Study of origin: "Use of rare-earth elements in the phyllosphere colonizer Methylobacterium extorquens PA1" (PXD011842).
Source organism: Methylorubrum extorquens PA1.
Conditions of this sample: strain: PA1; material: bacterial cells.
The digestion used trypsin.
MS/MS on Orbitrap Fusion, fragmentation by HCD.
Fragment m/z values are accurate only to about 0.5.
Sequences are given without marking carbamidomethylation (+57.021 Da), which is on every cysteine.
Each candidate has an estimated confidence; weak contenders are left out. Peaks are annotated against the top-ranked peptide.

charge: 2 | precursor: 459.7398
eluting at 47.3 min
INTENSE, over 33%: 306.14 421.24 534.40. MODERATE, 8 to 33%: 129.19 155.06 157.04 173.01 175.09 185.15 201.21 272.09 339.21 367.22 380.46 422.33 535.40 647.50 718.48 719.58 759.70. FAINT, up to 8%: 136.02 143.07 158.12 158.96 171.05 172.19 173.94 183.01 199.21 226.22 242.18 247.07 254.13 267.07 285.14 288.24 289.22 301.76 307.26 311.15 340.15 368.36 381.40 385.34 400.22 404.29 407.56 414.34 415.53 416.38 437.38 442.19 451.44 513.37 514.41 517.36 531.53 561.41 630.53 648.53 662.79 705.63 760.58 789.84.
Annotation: {"y1 +R": 175.09, "y2 +M": 306.14, "y3 +D": 421.24, "y4 +I": 534.40, "y5 +L": 647.50, "y6 +A": 718.48, "b2 +EA": 201.21, "b3 +A": 272.09, "b4 +L": 385.34, "y1-H2O": 157.04, "y2-H2O": 288.24, "y2-NH3": 289.22, "y3-NH3": 404.29, "y4-NH3": 517.36, "b3-H2O": 254.13, "b4-H2O": 367.22, "a2": 173.01, "y3 13C": 422.33, "y4 13C": 535.40, "y5 13C": 648.53}
Top hit: EAALIDMR (confident, 99%)
Elemental formula: C38H67N11O13S | Monoisotopic mass: 917.4641 Da | Explained intensity: 60% | Bond coverage: 6 of 7 | Neutral mass: 917.465 Da | Order not shown by the fragments: E1-A2